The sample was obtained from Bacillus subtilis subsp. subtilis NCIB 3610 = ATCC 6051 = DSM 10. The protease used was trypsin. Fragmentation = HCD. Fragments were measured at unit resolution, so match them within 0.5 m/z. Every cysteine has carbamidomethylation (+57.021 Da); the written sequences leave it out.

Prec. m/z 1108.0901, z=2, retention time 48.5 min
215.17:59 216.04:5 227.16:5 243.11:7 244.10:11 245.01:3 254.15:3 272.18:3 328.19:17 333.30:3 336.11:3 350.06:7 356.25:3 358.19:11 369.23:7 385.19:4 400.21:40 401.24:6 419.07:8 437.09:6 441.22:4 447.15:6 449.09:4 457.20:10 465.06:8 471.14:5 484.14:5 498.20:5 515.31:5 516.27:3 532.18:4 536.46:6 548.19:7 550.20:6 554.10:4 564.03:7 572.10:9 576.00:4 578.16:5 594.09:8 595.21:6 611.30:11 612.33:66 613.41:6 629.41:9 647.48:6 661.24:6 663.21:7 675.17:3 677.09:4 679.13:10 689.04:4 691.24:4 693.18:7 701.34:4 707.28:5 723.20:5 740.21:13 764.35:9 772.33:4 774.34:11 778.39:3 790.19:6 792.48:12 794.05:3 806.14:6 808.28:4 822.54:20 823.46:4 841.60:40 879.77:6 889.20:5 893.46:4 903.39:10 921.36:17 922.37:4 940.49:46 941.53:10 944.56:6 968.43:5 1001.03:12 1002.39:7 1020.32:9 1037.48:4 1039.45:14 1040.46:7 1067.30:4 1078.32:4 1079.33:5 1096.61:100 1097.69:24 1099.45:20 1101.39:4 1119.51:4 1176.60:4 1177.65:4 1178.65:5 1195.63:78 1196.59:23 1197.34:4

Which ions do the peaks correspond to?
244.10 [y2 +PK], 400.21 [y3 +R], 515.31 [y4 +D], 612.33 [y5 +P], 841.60 [y7 +TQ], 940.49 [y8 +V], 1039.45 [y9 +V], 1096.61 [y10 +G], 1195.63 [y11 +V], 822.54 [y15++], 1001.03 [y18++ +IED], 215.17 [b2 +TL], 328.19 [b3 +I], 457.20 [b4 +E], 629.41 [b6 +DG], 792.48 [b7 +Y], 921.36 [b8 +E], 1020.32 [b9 +V], 1119.51 [b10 +V], 1176.60 [b11 +G], 498.20 [y4-NH3], 1178.65 [y11-NH3], 611.30 [b6-H2O], 774.34 [b7-H2O], 903.39 [b8-H2O], 1002.39 [b9-H2O], 764.35 [a7], 893.46 [a8], 401.24 [y3 isotope], 613.41 [y5 isotope], 922.37 [b8 isotope], 941.53 [y8 isotope], 1040.46 [y9 isotope], 1097.69 [y10 isotope], 1196.59 [y11 isotope]

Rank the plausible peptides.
{"TLIEDGYEVVGVVTQPDRPK": "99%"}

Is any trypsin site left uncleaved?
None present.

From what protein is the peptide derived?
Methionyl-tRNA formyltransferase (fmt, P94463), residues 19 to 38.